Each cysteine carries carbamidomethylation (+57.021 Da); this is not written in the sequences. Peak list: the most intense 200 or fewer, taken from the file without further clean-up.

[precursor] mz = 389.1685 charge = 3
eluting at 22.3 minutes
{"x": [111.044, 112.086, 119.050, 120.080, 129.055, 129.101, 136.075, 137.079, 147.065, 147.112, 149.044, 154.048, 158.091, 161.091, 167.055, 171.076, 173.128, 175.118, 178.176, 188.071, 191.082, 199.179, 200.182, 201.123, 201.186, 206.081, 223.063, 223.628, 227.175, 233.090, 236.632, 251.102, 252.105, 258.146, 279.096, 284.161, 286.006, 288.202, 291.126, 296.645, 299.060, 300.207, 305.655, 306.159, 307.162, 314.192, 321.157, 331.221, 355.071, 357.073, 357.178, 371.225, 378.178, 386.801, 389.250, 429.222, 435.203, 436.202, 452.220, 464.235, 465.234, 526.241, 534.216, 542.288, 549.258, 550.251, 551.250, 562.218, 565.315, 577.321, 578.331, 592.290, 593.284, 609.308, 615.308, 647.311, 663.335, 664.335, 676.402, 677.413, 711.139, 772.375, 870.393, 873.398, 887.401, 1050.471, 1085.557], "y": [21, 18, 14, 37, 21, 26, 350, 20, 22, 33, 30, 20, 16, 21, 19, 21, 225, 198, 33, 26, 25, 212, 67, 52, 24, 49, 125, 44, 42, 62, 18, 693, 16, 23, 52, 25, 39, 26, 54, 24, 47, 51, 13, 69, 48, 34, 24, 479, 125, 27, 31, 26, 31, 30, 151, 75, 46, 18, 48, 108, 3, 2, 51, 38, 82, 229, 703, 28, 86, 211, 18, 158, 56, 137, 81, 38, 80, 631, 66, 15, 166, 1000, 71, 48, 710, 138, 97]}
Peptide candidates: {"DYDYYDRR": "99%"}
Mods: none
Molecular formula: C51H68N14O18
Theoretical neutral mass: 1164.4836 Da
Cleavages seen: 7 of 7
From protein: RNA-binding protein lark (lark, Q94901)
Measured neutral mass: 1164.484 Da
Peaks accounted for: 112.086 imm R-17 | 136.075 imm Y | 137.079 imm Y M+1 | 158.091 y(1)-17 | 175.118 y(1) | 223.628 y(3)(2+) | 251.102 a(2) | 252.105 a(2) M+1 | 279.096 b(2) | 296.645 y(4)-17(2+) | 314.192 y(2)-17 | 331.221 y(2) | 378.178 y(5)-17(2+) | 429.222 y(3)-17 | 435.203 y(6)-18(2+) | 592.290 y(4)-17 | 609.308 y(4) | 772.375 y(5) | 887.401 y(6) | 1050.471 y(7)

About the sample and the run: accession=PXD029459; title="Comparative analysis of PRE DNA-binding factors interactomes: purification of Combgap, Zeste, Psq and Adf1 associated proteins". Sample origin: Drosophila melanogaster. Sample details: strain: S2 cells; material: nuclear extract; extract: immunoprecipitation eluate. The proteins underwent trypsin digestion. The experiment used Orbitrap Fusion Lumos as its mass spectrometer.